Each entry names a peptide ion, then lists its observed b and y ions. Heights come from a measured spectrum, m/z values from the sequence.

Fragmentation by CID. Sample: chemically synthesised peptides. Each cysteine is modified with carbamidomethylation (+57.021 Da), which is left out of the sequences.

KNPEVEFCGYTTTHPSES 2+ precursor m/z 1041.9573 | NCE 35
419.18=36 y4, 469.24=9 b4, 540.24=3 y10^2+, 556.24=13 y5, 568.31=14 b5,
657.28=9 y6, 663.30=4 b11^2+, 693.79=4 y12^2+, 697.35=17 b6, 713.82=3 b12^2+,
758.33=22 y7, 764.34=3 b13^2+, 807.84=5 y14^2+, 832.87=47 b14^2+, 844.42=13 b7,
859.38=35 y8, 881.40=9 b15^2+, 920.89=66 y16^2+, 924.91=30 b16^2+, 977.91=26 y17^2+,
989.44=100 b17^2+, 1004.45=32 b8, 1022.44=10 y9, 1061.47=4 b9, 1079.46=38 y10,
1224.54=23 b10, 1239.49=42 y11, 1325.58=16 b11, 1386.56=48 y12, 1426.63=5 b12,
1515.61=51 y13, 1527.68=30 b13, 1614.67=19 y14, 1664.74=68 b14, 1743.72=1 y15,
1840.77=61 y16, 1954.81=5 y17

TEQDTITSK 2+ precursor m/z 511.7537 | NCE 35
147.11=3 y1, 231.10=33 b2, 234.14=3 y2, 275.17=2 y5^2+, 335.19=10 y3,
359.16=6 b3, 396.71=19 y7^2+, 448.28=10 y4, 461.23=6 y8^2+, 474.18=16 b4,
549.32=9 y5, 575.23=7 b5, 664.35=23 y6, 688.31=13 b6, 789.36=2 b7,
792.41=100 y7, 876.39=5 b8

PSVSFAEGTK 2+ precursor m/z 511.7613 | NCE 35
147.11=2 y1, 185.09=19 b2, 248.16=2 y2, 284.16=10 b3, 305.18=16 y3,
326.67=4 y6^2+, 371.19=22 b4, 419.72=5 y8^2+, 434.22=11 y4, 463.23=4 y9^2+,
505.26=70 y5, 518.26=3 b5, 589.30=5 b6, 652.33=71 y6, 718.34=10 b7,
739.36=100 y7, 775.36=2 b8, 838.43=78 y8, 876.41=6 b9, 925.46=48 y9

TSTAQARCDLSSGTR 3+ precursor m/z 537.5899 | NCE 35
189.09=4 b2, 333.19=3 y3, 361.17=1 b4, 420.22=6 y4, 438.70=1 b8^2+,
489.23=3 b5, 496.22=4 b9^2+, 507.25=15 y5, 526.25=100 y9^2+, 552.76=6 b10^2+,
561.77=7 y10^2+, 596.27=3 b11^2+, 620.34=3 y6, 625.80=15 y11^2+, 661.32=10 y12^2+,
711.84=52 y13^2+, 716.37=3 b7, 735.36=1 y7, 755.36=4 y14^2+

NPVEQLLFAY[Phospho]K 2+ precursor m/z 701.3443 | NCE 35
212.10=5 b2, 311.17=20 b3, 390.14=29 y2, 440.21=16 b4, 461.18=53 y3,
481.74=3 y7^2+, 546.26=2 y8^2+, 568.27=12 b5, 595.80=25 y9^2+, 608.25=98 y4,
644.32=100 y10^2+, 681.36=42 b6, 721.33=62 y5, 794.44=32 b7, 834.42=38 y6,
941.51=20 b8, 962.47=15 y7, 1012.55=18 b9, 1091.52=80 y8, 1190.59=23 y9,
1255.58=10 b10

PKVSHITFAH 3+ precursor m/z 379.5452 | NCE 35
156.08=32 y1, 226.15=14 b2, 227.11=9 y2, 275.16=32 b5^2+, 294.66=27 y5^2+,
325.22=5 b3, 331.70=55 b6^2+, 363.19=23 y6^2+, 406.71=18 y7^2+, 412.26=5 b4,
455.76=9 b8^2+, 456.24=100 y8^2+, 475.23=77 y4, 491.28=50 b9^2+, 520.29=59 y9^2+,
549.31=27 b5, 588.31=27 y5

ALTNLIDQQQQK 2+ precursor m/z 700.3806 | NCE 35
275.17=5 y2, 286.18=2 b3, 387.69=1 y6^2+, 400.22=5 b4, 403.23=10 y3,
513.30=32 b5, 531.29=24 y4, 557.80=8 y9^2+, 608.32=45 y10^2+, 626.39=28 b6,
659.35=25 y5, 664.86=2 y11^2+, 741.41=13 b7, 774.37=100 y6, 869.47=11 b8,
887.46=75 y7, 997.53=13 b9, 1000.54=13 y8, 1114.59=9 y9, 1125.59=10 b10,
1215.63=4 y10, 1253.65=12 b11

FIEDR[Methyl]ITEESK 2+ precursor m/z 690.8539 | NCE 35
234.14=22 y2, 261.16=7 b2, 297.14=8 y5^2+, 338.18=2 b5^2+, 353.68=5 y6^2+,
363.19=14 y3, 390.20=4 b3, 394.72=1 b6^2+, 438.74=11 y7^2+, 445.24=3 b7^2+,
492.23=10 y4, 496.26=21 y8^2+, 505.23=8 b4, 509.76=4 b8^2+, 560.78=11 y9^2+,
574.29=6 b9^2+, 593.28=10 y5, 617.32=19 y10^2+, 617.80=7 b10^2+, 675.35=11 b5,
706.36=7 y6, 788.43=9 b6, 876.48=25 y7, 889.48=14 b7, 991.51=9 y8,
1018.52=46 b8, 1120.55=19 y9, 1147.56=100 b9, 1233.63=1 y10, 1234.59=31 b10

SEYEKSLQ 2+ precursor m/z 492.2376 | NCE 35
147.08=5 y1, 217.08=42 b2, 260.16=2 y2, 347.19=2 y3, 380.15=8 b3,
384.20=15 y6^2+, 419.20=1 b7^2+, 448.72=3 y7^2+, 475.29=17 y4, 509.19=4 b4,
604.33=16 y5, 637.28=2 b5, 724.31=2 b6, 767.39=100 y6, 837.40=18 b7

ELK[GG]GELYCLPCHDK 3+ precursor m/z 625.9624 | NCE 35
243.13=2 b2, 262.14=3 y2, 328.64=14 y5^2+, 385.19=6 y6^2+, 399.20=2 y3,
465.20=20 y7^2+, 474.25=2 b7^2+, 485.27=5 b3, 542.29=4 b4, 546.73=16 y8^2+,
554.26=1 b8^2+, 559.23=3 y4, 603.28=12 y9^2+, 610.80=2 b9^2+, 656.28=55 y5,
667.80=4 y10^2+, 696.31=100 y11^2+, 769.37=12 y6, 784.42=1 b6, 817.38=15 y12^2+,
865.39=5 b13^2+, 873.92=9 y13^2+, 929.40=17 y7, 1092.46=2 y8

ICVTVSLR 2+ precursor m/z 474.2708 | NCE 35
175.12=1 y1, 274.12=38 b2, 288.20=2 y2, 373.19=15 b3, 375.24=12 y3,
417.73=14 y7^2+, 573.31=2 b5, 575.35=49 y5, 674.42=100 y6, 834.45=9 y7

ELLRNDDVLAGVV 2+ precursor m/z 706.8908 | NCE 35
243.13=14 b2, 274.18=41 y3, 345.21=6 y4, 356.22=10 b3, 458.30=10 y5,
512.32=2 b4, 529.29=8 y10^2+, 557.37=8 y6, 570.31=2 b10^2+, 585.83=67 y11^2+,
642.37=4 y12^2+, 648.35=4 b12^2+, 741.39=4 b6, 955.48=2 b8, 1057.56=100 y10,
1139.61=22 b10, 1170.65=33 y11

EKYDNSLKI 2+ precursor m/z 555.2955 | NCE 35
260.20=27 y2, 421.21=9 b3, 460.31=9 y4, 489.75=45 b8^2+, 490.77=36 y8^2+,
536.24=18 b4, 574.36=36 y5, 689.38=27 y6, 850.39=27 b7, 852.45=100 y7,
978.49=18 b8